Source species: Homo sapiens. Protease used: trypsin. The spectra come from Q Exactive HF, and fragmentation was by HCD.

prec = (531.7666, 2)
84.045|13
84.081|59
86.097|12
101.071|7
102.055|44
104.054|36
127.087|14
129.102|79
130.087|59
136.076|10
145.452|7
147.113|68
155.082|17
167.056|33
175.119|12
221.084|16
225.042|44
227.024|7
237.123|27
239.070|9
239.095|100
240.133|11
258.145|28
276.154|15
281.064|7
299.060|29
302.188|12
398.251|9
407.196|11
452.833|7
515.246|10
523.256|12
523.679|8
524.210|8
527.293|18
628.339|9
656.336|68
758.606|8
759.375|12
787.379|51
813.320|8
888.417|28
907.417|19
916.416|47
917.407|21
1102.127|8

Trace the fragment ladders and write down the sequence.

The precursor appears at m/z 531.7666 with charge 2+; its neutral mass is 1061.519 Da.

The y ions, taken from the C-terminus, build up from water plus a proton (19.018):
y1 147.113: +128.095 = K
y2 276.154: +129.041 = E
y3 407.196: +131.042 = M
Intact peptide (MH+) less the final y ion: 655.33 = a gap (residues unknown)

b series (read from the N-terminus; start 1.007, a proton):
b? 398.251: +397.244 = a gap (residues unknown)
b? 527.293: +129.042 = E
b? 656.336: +129.043 = E
b? 787.379: +131.043 = M
b? 916.416: +129.037 = E
Last b ion to whole peptide (MH+, less water): 128.10 = K

From these steps alone: {397.244}EEMEK.

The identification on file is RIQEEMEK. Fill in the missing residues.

397.244 Da is RIQ, whose residues add up to 397.244.
Total: 1061.518 Da calculated, 1061.519 Da from the precursor.

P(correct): 99%
Peak assignments:
84.05: immonium E-18
84.08: immonium K-17
86.10: immonium L/I
101.07: immonium Q
102.06: immonium E
104.05: immonium M
129.10: y1-18
130.09: y1-17
147.11: y1
258.15: y2-18
276.15: y2
398.25: b3
407.20: y3
523.26: p-17^2
527.29: b4
628.34: a5
656.34: b5
787.38: b6
888.42: y7-18
916.42: b7